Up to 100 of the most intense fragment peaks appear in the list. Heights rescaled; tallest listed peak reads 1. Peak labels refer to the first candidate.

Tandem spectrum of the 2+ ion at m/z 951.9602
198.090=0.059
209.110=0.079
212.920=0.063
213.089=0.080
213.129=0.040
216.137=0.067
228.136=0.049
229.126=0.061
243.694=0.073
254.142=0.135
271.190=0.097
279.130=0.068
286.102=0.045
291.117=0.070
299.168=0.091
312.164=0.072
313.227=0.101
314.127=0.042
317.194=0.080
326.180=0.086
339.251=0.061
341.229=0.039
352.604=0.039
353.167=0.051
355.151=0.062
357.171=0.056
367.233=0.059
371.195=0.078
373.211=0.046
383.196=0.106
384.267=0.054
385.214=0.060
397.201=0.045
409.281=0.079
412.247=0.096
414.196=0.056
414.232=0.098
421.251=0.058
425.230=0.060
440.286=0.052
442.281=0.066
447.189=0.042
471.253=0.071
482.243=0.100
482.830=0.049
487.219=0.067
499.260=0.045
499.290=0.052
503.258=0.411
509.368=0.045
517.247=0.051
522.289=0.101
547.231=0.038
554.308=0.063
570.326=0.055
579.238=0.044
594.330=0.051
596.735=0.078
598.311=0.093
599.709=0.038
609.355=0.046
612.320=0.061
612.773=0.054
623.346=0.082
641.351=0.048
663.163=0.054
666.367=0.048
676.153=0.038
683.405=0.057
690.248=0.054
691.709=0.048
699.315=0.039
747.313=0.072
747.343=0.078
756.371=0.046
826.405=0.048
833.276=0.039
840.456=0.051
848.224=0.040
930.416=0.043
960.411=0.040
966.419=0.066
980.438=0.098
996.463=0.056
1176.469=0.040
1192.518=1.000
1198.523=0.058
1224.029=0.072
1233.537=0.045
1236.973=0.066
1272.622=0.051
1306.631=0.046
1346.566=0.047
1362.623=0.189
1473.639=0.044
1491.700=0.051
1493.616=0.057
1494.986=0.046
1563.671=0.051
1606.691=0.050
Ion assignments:
317.194	y3 +AAR
503.258	y5 +GE
980.438	y9
1192.518	y11 +PD
1362.623	y13 +GI
1491.700	y14 +E
598.311	b7
229.126	y2-NH3
1473.639	y14-H2O
570.326	a7
299.168	int GVAA
Interpretation: LGVAAEGIPDQYADGEAAR (favoured, 80%)

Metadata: Organism of origin: Rattus norvegicus. Sample conditions: strain: Sprague-Dawley; material: liver tissue. Proteins were cut into peptides with trypsin. Acquired on impact II.